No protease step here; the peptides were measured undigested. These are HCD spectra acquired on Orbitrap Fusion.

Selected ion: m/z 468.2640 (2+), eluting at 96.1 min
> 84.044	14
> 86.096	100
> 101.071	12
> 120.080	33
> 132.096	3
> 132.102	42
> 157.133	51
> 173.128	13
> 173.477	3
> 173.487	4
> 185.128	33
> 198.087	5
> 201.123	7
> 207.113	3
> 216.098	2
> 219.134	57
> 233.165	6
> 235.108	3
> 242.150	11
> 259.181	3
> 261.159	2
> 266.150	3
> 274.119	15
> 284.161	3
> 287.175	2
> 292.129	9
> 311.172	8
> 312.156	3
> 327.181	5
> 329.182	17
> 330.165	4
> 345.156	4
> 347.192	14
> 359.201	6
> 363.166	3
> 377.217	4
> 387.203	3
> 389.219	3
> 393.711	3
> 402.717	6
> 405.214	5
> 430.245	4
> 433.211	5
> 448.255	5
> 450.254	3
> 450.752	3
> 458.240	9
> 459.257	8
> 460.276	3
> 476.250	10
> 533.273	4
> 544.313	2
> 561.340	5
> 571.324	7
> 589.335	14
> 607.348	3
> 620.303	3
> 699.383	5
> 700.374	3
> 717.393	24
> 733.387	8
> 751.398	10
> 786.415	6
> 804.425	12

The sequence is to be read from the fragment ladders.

The precursor at m/z 468.2640 with charge 2+ has a neutral mass of 934.513 Da.

y series (read from the C-terminus; start 19.018, water plus a proton):
y1 132.102: +113.084 = L/I
y2 219.134: +87.032 = S
y3 347.192: +128.058 = Q
y4 460.276: +113.084 = L/I
y5 607.348: +147.072 = F
y7 751.398: +144.050 = a gap that may be G + S (this step gives no order)
From the final y ion to the whole peptide (MH+): 184.12 = a gap that may be A + L/I (this step gives no order)

In the b series, reading runs from the N-terminus and begins at a proton (1.007):
b2 185.128: +184.121 = a gap that may be A + L/I (this step gives no order)
b3 242.150: +57.022 = G
b4 329.182: +87.032 = S
b5 476.250: +147.068 = F
b6 589.335: +113.085 = L/I
b7 717.393: +128.058 = Q
b8 804.425: +87.032 = S
How far from the last b ion to MH+ minus water? 113.09 = L/I

Sequence with mass gaps: [184.121 Da]GSFLQSL. Each L may be isoleucine.

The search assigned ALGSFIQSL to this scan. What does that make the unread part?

184.121 = AL (calculated 184.121)
The whole peptide comes to 934.512 Da, against 934.513 measured.

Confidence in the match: 99%
Annotated peaks: immonium Q-NH3 at 84.044; immonium L/I at 86.096; immonium Q at 101.071; immonium F at 120.080; y1 at 132.102; a2 at 157.133; b2 at 185.128; QS-H2O internal at 198.087; y2-H2O at 201.123; SF-CO internal at 207.113; QS internal at 216.098; y2 at 219.134; FI-CO internal at 233.165; SF internal at 235.108; b3 at 242.150; FI internal at 261.159; GSF-H2O internal at 274.119; GSF internal at 292.129; b4-H2O at 311.172; b4 at 329.182; y3-NH3 at 330.165; y3 at 347.192; FIQ internal at 389.219; LGSF internal at 405.214; a5 at 448.255; b5-H2O at 458.240; precursor-H2O++ at 459.257; y4 at 460.276; b5 at 476.250; a6 at 561.340; b6-H2O at 571.324; b6 at 589.335; y5 at 607.348; b7-H2O at 699.383; b7 at 717.393; y7-H2O at 733.387; y7 at 751.398; b8-H2O at 786.415; b8 at 804.425